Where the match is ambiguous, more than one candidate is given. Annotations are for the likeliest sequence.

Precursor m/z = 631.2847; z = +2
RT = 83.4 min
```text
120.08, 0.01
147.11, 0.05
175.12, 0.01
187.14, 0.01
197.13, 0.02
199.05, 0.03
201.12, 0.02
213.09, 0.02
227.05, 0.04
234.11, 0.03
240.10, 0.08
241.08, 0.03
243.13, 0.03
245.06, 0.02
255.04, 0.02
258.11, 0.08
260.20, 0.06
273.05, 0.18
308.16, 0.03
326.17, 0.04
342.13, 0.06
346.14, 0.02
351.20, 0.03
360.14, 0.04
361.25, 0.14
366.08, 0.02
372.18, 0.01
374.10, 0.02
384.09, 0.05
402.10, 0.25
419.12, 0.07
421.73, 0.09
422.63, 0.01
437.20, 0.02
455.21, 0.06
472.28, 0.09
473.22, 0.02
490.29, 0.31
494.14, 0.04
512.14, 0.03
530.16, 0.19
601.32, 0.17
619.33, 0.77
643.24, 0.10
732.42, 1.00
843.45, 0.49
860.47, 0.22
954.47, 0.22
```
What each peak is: 147.11 -> y1+ +K; 260.20 -> y2+ +I; 361.25 -> y3+ +T; 490.29 -> y4+ +E; 619.33 -> y5+ +E; 732.42 -> y6+ +L; 860.47 -> y7+ +Q; 273.05 -> b2+ +C[Pyro-carbamidomethyl]E; 402.10 -> b3+ +E; 530.16 -> b4+ +Q; 643.24 -> b5+ +L; 472.28 -> y4-H2O+; 601.32 -> y5-H2O+; 843.45 -> y7-NH3+; 421.73 -> y7-H2O++; 255.04 -> b2-H2O+; 384.09 -> b3-H2O+; 512.14 -> b4-H2O+; 245.06 -> a2+; 374.10 -> a3+; 240.10 -> internal EQ-H2O; 243.13 -> internal LE; 258.11 -> internal EQ; 342.13 -> internal EET-H2O; 360.14 -> internal EET; 372.18 -> internal LEE; 473.22 -> internal LEET
Sequences that fit: {"C[Pyro-carbamidomethyl]EEQLEETIK": 0.75}
Observed mass: 1260.555 Da

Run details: The sample analysed here came from Homo sapiens. The sample: clinical group: ovarian cancer metastasis; extract: ECM enrichment, urea solubilization, trypsin digest. The protease here was trypsin. Measured on Q Exactive.